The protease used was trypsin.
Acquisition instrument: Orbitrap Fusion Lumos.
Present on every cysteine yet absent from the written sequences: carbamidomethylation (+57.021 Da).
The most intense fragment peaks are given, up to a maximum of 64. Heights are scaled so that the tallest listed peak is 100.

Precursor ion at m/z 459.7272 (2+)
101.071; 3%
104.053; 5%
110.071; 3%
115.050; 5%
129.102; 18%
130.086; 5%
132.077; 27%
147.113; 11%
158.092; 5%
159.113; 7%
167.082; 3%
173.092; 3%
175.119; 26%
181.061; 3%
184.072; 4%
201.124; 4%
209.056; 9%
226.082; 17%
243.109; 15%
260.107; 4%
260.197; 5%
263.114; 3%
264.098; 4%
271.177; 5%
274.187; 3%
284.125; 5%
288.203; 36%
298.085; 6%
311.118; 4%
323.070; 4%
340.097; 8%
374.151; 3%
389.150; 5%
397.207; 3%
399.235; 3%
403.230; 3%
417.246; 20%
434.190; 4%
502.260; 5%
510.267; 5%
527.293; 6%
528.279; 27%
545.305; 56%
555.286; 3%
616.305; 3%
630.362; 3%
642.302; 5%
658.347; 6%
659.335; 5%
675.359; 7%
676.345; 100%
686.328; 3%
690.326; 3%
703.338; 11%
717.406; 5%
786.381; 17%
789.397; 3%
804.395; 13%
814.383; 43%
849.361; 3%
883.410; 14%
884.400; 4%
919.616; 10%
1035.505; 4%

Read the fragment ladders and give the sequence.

At charge 2+, a precursor m/z of 459.7272 gives a neutral mass of 917.440 Da.

The y ladder begins at 19.018 (water plus a proton) and is read from the C-terminus:
y1 175.119: +156.101 = R
y2 288.203: +113.084 = L/I
y3 417.246: +129.043 = E
y4 545.305: +128.059 = Q
y5 676.345: +131.040 = M
MH+ minus the last y ion: 242.10 = a gap consistent with N + Q

In the b series, reading runs from the N-terminus and begins at a proton (1.007):
b2 243.109: +242.102 = a gap consistent with N + Q
b3 374.151: +131.042 = M

Sequence with mass gaps: (242.102 Da)MQELR. Mass does not tell L from I, so L stands for either.

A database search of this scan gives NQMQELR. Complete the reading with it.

NQ weighs 242.102, for the gap of 242.102.
Total: 917.439 Da calculated, 917.440 Da from the precursor.

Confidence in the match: 0.99
Annotated peaks: 101.071 -> imm Q | 104.053 -> imm M | 158.092 -> y1-NH3 | 175.119 -> y1 | 226.082 -> b2-NH3 | 243.109 -> b2 | 260.107 -> int QM | 271.177 -> y2-NH3 | 288.203 -> y2 | 374.151 -> b3 | 389.150 -> int MQE | 399.235 -> y3-H2O | 417.246 -> y3 | 527.293 -> y4-H2O | 528.279 -> y4-NH3 | 545.305 -> y4 | 676.345 -> y5